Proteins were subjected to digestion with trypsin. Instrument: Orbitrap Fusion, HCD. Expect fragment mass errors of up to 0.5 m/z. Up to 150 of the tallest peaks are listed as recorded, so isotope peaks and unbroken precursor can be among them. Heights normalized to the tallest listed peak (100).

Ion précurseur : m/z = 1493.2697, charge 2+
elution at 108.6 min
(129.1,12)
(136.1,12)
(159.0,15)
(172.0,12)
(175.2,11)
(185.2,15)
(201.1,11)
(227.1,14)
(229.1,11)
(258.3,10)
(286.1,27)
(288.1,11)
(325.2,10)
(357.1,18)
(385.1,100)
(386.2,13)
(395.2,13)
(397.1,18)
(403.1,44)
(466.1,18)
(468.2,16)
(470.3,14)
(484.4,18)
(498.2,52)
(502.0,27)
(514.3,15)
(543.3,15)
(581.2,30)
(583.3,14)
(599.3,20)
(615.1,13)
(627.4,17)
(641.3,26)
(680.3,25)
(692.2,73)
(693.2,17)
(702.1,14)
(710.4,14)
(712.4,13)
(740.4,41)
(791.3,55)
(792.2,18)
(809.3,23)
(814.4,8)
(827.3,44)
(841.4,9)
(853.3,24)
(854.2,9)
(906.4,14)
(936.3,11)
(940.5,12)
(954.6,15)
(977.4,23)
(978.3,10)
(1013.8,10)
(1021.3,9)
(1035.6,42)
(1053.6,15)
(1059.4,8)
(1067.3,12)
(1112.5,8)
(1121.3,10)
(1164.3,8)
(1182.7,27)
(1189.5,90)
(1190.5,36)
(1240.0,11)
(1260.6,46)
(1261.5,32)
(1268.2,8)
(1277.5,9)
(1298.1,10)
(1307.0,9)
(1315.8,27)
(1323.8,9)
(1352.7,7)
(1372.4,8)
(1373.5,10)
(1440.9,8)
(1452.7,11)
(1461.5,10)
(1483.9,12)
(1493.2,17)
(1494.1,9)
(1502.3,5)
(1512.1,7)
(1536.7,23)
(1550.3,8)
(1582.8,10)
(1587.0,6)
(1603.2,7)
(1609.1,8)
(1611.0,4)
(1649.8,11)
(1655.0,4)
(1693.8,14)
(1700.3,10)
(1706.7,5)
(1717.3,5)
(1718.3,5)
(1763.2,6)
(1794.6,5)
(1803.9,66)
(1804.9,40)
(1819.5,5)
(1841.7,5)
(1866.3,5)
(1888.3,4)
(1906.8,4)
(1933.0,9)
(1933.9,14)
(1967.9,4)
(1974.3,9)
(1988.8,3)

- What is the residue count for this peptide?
  27 residues in total.

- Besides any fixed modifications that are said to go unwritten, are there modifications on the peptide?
  No modification to report.

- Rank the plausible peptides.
  ILEPGMVLTVEPGLYIAPDADVPEQYR 99%

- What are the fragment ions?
  136.1  imm Y
175.2  y(1)
227.1  b(2)
466.1  y(3)
641.3  b(6)
692.2  y(5)
693.2  y(5) M+1
712.4  a(7)
740.4  b(7)
791.3  y(6)
792.2  y(6) M+1
853.3  b(8)
854.2  b(8) M+1
906.4  y(7)
954.6  b(9)
977.4  y(8)
978.3  y(8) M+1
1035.6  b(10)-H2O
1053.6  b(10)
1067.3  y(19) 2+
1164.3  y(21)-H2O 2+
1182.7  b(11)
1189.5  y(10)
1190.5  y(10) M+1
1260.6  y(11)
1261.5  y(11) M+1
1315.8  y(24) 2+
1373.5  y(12)
1536.7  y(13)
1649.8  y(14)
1706.7  y(15)
1803.9  y(16)
1804.9  y(16) M+1
1933.0  y(17)

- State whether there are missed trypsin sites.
  Missed sites: 0.